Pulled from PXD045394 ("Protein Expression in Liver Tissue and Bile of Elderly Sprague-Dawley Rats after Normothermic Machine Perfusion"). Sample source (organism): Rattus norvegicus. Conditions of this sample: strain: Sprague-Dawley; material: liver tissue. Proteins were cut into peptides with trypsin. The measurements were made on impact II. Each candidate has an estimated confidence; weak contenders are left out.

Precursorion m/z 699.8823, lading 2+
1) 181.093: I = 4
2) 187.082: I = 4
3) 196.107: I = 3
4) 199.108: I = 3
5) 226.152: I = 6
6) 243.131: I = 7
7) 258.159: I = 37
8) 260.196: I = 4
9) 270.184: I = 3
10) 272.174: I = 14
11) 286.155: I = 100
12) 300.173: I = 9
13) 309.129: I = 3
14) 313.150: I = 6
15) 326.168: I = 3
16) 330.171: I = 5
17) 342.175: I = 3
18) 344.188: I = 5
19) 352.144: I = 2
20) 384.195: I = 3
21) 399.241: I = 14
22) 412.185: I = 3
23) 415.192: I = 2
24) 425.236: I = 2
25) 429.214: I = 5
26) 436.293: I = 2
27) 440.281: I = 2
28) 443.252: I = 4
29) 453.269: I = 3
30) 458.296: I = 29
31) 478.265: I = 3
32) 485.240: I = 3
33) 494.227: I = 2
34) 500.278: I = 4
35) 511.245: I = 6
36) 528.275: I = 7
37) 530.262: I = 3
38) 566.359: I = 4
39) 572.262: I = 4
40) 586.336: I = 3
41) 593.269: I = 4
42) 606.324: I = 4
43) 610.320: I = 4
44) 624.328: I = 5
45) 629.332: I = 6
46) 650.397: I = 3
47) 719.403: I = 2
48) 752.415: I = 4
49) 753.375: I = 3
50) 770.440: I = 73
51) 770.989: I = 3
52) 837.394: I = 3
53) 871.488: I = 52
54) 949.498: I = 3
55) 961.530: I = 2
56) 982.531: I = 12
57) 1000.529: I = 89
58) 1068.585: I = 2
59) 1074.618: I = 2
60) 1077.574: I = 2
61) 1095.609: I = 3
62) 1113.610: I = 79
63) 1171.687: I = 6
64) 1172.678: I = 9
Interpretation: VWIETPTNPTLK
Confidence: secure
Runners-up: -
Mods: none | Chemical formula: C65H103N15O19 | Calculated monoisotopic mass: 1397.7555 Da | Share of listed intensity explained: 73% | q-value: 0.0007 | Species: Rattus norvegicus | Measured neutral mass: 1397.750 Da | Termini: one end was not made by the enzyme | Residues whose order the peaks leave open: V1-W2, P6-N8, P9-T10, L11-K12
Peaks accounted for: int. TP (199.11), a_2 (258.16), y_2 (260.20), b_2 (286.16), int. PTN (313.15), b_3 (399.24), int. WIE (429.21), y_4-H2O (440.28), y_4 (458.30), b_4 (528.28), int. WIET (530.26), b_5 (629.33), y_7 (770.44), y_8 (871.49), y_9 (1000.53), y_10-H2O (1095.61), y_10 (1113.61)